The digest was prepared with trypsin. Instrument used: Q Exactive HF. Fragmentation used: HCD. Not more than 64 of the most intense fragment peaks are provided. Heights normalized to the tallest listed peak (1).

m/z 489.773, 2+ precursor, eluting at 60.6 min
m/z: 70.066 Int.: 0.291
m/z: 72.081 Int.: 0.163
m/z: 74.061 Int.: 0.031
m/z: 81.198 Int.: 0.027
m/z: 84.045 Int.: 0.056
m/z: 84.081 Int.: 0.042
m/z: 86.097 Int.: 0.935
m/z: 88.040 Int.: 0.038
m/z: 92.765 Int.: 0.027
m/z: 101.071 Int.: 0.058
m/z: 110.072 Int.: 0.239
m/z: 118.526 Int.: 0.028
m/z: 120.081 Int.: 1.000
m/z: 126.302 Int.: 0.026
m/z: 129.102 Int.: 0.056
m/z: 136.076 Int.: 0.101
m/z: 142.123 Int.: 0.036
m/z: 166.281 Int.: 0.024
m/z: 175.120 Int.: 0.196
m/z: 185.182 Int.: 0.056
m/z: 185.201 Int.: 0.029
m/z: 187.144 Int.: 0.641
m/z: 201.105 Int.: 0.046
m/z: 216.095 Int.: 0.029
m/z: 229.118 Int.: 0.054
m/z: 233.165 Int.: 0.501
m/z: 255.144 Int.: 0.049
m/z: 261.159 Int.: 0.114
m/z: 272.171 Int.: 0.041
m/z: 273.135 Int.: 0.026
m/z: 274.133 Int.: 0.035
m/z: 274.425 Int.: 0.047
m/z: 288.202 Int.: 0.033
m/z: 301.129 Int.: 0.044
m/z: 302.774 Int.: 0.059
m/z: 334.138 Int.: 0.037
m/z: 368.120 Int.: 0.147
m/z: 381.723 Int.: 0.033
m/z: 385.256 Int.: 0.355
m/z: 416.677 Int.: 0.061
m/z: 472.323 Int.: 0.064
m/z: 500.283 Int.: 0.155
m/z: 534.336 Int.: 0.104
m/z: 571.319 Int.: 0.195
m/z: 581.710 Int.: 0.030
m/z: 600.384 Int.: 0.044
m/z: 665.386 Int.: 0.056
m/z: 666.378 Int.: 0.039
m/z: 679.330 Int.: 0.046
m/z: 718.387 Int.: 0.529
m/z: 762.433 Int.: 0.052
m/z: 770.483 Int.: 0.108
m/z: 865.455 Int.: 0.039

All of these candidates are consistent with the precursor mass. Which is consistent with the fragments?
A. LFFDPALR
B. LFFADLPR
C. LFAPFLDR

B (LFFADLPR).

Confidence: 0.99
Peak identities:
  70.066 Imm-P
  86.097 Imm-L/I
  88.040 Imm-D
  120.081 Imm-F
  175.120 y1
  229.118 internal-DL
  233.165 a2
  255.144 y2-NH3
  261.159 b2
  272.171 y2
  334.138 internal-FAD
  385.256 y3
  500.283 y4
  571.319 y5
  718.387 y6
  865.455 y7